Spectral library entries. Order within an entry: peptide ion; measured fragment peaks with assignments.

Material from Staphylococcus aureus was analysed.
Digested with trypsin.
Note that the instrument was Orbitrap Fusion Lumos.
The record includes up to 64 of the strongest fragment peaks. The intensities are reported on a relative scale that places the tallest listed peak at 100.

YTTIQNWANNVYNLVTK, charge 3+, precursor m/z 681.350
110.071(8)
120.080(20)
129.101(8) y1-H2O
130.065(16)
136.075(36) imm. Y
147.112(10) y1
149.083(6)
153.151(6)
159.091(36) imm. W
170.793(6)
171.113(6)
183.112(9)
186.044(5)
187.143(16)
192.100(13)
199.180(19)
200.139(38)
201.122(32)
211.144(12)
215.138(7)
226.081(7)
227.176(15)
228.133(26)
229.095(8)
229.118(15)
237.123(19) a2
243.108(9)
243.134(7)
247.107(12) b2-H2O
248.160(16) y2
265.118(8) b2
268.640(7)
278.113(20)
347.229(14) y3
348.156(26) b3-H2O
356.189(8)
391.198(24) int YNL
461.242(12) b4-H2O
574.352(20) y5
693.348(15)
710.323(10)
714.880(10)
721.355(15) b6
737.418(100) y6
764.321(12)
794.856(13)
801.405(13)
836.483(20) y7
875.371(9)
891.097(9)
893.387(16)
907.936(12)
1006.458(13)
1022.480(15)
1047.553(12) y9-NH3
1064.573(29) y9
1119.532(24)
1148.547(11)
1219.580(16)
1303.578(14)
1418.625(13)
1428.727(18)
1760.107(13)
1840.064(15)
Certainty: high

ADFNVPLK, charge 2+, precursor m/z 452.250
114.505(1)
114.732(1)
115.086(2)
117.899(1)
120.072(2)
120.080(27) imm. F
128.574(1)
129.101(5) y1-H2O
129.111(1)
130.085(5) y1-NH3
132.080(2)
141.055(2)
141.065(25)
147.112(17) y1
159.076(15) a2
159.090(3)
173.128(23)
175.118(2)
183.148(10) int PL-CO
186.122(2)
187.070(12) b2
187.087(3)
197.127(2) int VP
201.122(4)
211.144(7) int PL
217.098(2)
230.129(3)
235.107(5)
239.066(2)
245.090(3)
253.540(1)
258.123(8)
260.196(8) y2
262.118(16) int FN
272.175(3)
295.834(2)
334.139(2) b3
339.239(4) y3-H2O
348.690(2)
357.249(100) y3
361.186(3) int FNV
377.144(7) int DFN
411.249(3)
456.318(17) y4
476.216(2) int DFNV
553.332(5) y5-NH3
570.361(18) y5
580.225(3)
677.534(3)
696.378(7)
717.431(38) y6
783.411(29)
832.458(19) y7
896.499(17)
Certainty: high

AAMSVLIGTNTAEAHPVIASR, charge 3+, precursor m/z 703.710
110.071(4) imm. H
120.080(5)
129.101(11)
130.065(5)
136.075(7)
149.296(5)
159.076(4) int GT
159.091(20)
170.503(3)
171.150(5)
175.118(7) y1
179.494(3)
184.465(4)
185.165(4)
187.106(5) int SV
197.127(5) int PV
199.180(7)
200.139(4)
201.069(4)
216.097(5) int TN
229.097(4)
240.135(4)
263.107(6)
300.136(7)
300.191(7) int SVL
305.909(4)
311.170(10)
321.473(4)
333.187(10) y3
343.143(11) b4-H2O
361.153(5) b4
397.047(4)
397.190(5)
424.252(8)
442.213(7) b5-H2O
442.349(4)
445.206(5)
446.274(6) y4
503.868(4)
556.224(6)
576.307(6) y11^2+
598.129(6)
633.336(8) y12^2+
642.393(68) y6
649.297(6)
651.286(5)
665.560(6)
675.341(5) y13-NH3^2+
737.339(10)
751.429(6)
760.404(7) y15-NH3^2+
779.453(38) y7
783.375(7)
850.488(28) y8
895.416(7)
979.532(25) y9
992.503(6)
1017.519(8)
1050.565(21) y10
1116.025(6)
1151.617(16) y11
1423.736(100) y14
1536.807(40) y15
1649.890(28) y16
Certainty: high